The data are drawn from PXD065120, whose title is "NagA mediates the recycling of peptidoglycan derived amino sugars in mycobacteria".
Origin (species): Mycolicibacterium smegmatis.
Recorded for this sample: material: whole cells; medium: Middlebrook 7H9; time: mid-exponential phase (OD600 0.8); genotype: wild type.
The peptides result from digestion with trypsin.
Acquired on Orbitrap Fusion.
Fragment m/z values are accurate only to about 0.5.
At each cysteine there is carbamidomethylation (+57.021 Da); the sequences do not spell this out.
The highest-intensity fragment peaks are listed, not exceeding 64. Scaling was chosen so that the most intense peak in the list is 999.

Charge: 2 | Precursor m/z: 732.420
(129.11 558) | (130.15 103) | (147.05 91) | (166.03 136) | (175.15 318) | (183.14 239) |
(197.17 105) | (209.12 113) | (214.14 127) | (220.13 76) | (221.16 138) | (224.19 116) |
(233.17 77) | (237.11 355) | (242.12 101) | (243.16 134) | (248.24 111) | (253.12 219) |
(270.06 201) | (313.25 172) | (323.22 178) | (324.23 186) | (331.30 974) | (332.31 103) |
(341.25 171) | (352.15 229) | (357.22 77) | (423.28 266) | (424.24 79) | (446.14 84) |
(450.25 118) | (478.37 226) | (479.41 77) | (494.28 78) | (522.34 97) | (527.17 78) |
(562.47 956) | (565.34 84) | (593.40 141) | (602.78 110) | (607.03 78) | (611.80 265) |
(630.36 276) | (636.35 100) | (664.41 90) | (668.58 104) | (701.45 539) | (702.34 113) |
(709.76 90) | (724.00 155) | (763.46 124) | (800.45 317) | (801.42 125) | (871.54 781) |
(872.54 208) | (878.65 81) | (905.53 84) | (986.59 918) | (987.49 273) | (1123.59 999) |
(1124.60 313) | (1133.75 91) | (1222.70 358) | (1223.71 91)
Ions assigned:
175.15 → y1 +R
331.30 → y3 +GV
446.14 → y4 +D
630.36 → y6 +AI
701.45 → y7 +A
800.45 → y8 +V
871.54 → y9 +A
986.59 → y10 +D
1123.59 → y11 +H
562.47 → y11^2+
1222.70 → y12 +V
611.80 → y12^2+
668.58 → y13^2+ +I
242.12 → b2 +KI
341.25 → b3 +V
478.37 → b4 +H
593.40 → b5 +D
664.41 → b6 +A
763.46 → b7 +V
905.53 → b9 +AA
1133.75 → b11 +ID
224.19 → b2-18
323.22 → b3-18
324.23 → b3-17
214.14 → a2
565.34 → a5
313.25 → a3 or y3-18
636.35 → a6 or b13-18^2+
479.41 → b4 isotope
702.34 → y7 isotope
801.42 → y8 isotope
872.54 → y9 isotope
987.49 → y10 isotope
1124.60 → y11 isotope
1223.71 → y12 isotope
Interpretation: KIVHDAVAAIDGVR (high, 99%)
PTMs: none | Elemental formula: C64H110N20O19 | Monoisotopic mass: 1462.8256 Da | Share of listed intensity explained: 70% | Bond coverage: 12 of 13 | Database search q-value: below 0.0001 | Source protein: R3H domain-containing protein (MSMEG_6941, A0R7J6) | Residues: 153-166 | Species: Mycolicibacterium smegmatis | Neutral mass: 1462.825 Da | Residues the ladder does not order: G12-V13